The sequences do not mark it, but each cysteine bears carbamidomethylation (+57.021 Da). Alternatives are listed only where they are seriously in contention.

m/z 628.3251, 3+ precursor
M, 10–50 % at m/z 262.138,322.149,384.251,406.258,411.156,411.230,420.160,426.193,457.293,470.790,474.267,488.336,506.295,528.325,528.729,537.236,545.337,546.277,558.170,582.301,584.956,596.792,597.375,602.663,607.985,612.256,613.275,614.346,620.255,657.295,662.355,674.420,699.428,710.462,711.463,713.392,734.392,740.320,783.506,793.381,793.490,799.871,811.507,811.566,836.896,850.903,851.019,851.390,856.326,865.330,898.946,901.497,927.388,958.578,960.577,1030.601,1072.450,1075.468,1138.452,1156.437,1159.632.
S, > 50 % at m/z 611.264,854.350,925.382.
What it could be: {"KQGLLGLTFANEADYDK": 0.99}
PTMs: none
Elemental formula: C84H131N21O28
Calculated monoisotopic mass: 1881.9472 Da
Backbone bonds with an ion: 8 of 16
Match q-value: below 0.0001
Residues whose order the peaks leave open: K1-G6, A13-Y15, D16-K17
Peak identities:
* 611.264 = y5
* 925.382 = y8
* 854.350 = y7
* 597.375 = b6
* 811.507 = b8
* 470.790 = b9-H2O(2+)
* 793.490 = b8-H2O
* 506.295 = b10-H2O(2+)
* 740.320 = y6
* 406.258 = b8(2+)
* 710.462 = b7
* 262.138 = y2
* 958.578 = b9
* 1072.450 = y9

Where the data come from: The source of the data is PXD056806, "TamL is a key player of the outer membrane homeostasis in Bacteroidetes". This one is from Flavobacterium johnsoniae. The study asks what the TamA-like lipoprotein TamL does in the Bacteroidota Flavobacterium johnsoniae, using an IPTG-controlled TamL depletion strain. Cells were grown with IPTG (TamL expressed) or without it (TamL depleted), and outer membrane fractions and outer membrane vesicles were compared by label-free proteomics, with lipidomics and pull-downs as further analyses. Sample details: medium: CYE medium. Enzyme used for proteolysis: trypsin. What were the spectra measured on? timsTOF Pro.